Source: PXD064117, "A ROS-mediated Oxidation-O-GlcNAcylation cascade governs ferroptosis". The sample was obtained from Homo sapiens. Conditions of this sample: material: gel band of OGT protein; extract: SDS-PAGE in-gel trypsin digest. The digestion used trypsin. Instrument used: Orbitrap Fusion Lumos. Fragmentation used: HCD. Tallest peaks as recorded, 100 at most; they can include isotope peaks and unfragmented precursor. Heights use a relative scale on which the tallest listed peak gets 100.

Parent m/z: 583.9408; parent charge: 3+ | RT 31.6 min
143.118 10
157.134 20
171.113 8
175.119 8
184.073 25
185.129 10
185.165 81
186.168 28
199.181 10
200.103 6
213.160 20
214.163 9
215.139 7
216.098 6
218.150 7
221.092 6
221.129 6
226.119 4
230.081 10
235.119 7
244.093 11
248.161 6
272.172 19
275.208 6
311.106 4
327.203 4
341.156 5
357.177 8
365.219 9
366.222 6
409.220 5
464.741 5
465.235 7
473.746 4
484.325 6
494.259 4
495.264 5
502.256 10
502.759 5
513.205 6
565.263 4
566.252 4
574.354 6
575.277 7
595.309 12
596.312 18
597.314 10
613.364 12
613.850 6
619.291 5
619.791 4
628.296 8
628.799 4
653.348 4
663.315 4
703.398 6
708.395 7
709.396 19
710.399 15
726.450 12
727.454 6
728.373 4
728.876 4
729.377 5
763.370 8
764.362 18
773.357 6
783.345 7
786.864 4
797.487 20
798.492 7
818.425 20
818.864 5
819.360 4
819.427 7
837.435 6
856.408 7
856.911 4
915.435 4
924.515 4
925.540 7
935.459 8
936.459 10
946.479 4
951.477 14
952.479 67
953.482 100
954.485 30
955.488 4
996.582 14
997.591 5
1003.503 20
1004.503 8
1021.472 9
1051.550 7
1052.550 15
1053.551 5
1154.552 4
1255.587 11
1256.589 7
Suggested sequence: LAYM[+15.9949]PHTFFIGDHAN [highly likely, 90%]
Intensity explained: 11%
Protein: UDP-N-acetylglucosamine--peptide N-acetylglucosaminyltransferase 110 kDa subunit (OGT, O15294)
Residues: 696-710
Organism: Homo sapiens
Precursor neutral mass: 1748.801 Da
Termini: one end was not made by the enzyme
Labelled peaks: 157.134 -> a2; 185.129 -> b2; 341.156 -> y3; 513.205 -> y5; 619.291 -> y11-H2O^2; 619.791 -> y11-H2O^2 M+1; 628.296 -> y11^2; 628.799 -> y11^2 M+1; 773.357 -> y7; 783.345 -> y13^2; 786.864 -> y14-CH4SO^2; 818.864 -> y14^2; 819.360 -> y14^2 M+1; 1021.472 -> y9; 1255.587 -> y11; 1256.589 -> y11 M+1